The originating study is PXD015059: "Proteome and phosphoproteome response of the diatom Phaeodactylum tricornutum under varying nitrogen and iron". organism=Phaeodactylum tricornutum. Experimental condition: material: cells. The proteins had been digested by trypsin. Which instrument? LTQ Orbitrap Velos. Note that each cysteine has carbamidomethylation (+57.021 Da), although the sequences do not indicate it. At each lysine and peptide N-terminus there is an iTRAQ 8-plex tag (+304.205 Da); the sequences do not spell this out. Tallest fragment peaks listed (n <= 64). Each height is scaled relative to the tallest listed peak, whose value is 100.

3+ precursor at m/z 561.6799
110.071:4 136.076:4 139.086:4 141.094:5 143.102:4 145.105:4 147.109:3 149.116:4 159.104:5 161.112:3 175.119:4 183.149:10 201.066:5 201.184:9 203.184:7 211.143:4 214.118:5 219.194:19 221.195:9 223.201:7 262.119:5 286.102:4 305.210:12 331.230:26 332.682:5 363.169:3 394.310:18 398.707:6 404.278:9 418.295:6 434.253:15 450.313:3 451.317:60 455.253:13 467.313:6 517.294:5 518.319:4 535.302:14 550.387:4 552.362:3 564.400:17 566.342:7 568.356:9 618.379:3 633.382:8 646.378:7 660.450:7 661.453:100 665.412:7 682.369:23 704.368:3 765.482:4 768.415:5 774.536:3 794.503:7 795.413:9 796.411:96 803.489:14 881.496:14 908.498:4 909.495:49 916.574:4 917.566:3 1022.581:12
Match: ETFNLLPLK, confident
Modified residues: only the fixed ones; Molecular formula: C65[13C]14H131N17[15N]2O20; Matched intensity: 62%; Bonds covered: 8 of 8; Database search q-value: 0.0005; Source protein: Ribosomal protein S4 (rps4, F1DGN7); Position in protein: 120-128; Precursor neutral mass: 1682.018 Da
Peak assignments:
110.071 4 n/a
136.076 4 n/a
139.086 4 n/a
141.094 5 n/a
143.102 4 n/a
145.105 4 n/a
147.109 3 n/a
149.116 4 n/a
159.104 5 n/a
161.112 3 n/a
175.119 4 n/a
183.149 10 internal-LP-CO
201.066 5 n/a
201.184 9 n/a
203.184 7 n/a
211.143 4 internal-LP
214.118 5 n/a
219.194 19 n/a
221.195 9 n/a
223.201 7 n/a
262.119 5 internal-FN
286.102 4 n/a
305.210 12 whole tag
331.230 26 y3++
332.682 5 n/a
363.169 3 n/a
394.310 18 n/a
398.707 6 n/a
404.278 9 n/a
418.295 6 n/a
434.253 15 b1
450.313 3 n/a
451.317 60 y1
455.253 13 n/a
467.313 6 n/a
517.294 5 b2-H2O
518.319 4 n/a
535.302 14 b2
550.387 4 n/a
552.362 3 n/a
564.400 17 y2
566.342 7 n/a
568.356 9 n/a
618.379 3 n/a
633.382 8 n/a
646.378 7 n/a
660.450 7 n/a
661.453 100 y3
665.412 7 n/a
682.369 23 b3
704.368 3 n/a
765.482 4 n/a
768.415 5 a4
774.536 3 y4
794.503 7 n/a
795.413 9 n/a
796.411 96 b4
803.489 14 n/a
881.496 14 a5
908.498 4 n/a
909.495 49 b5
916.574 4 n/a
917.566 3 n/a
1022.581 12 b6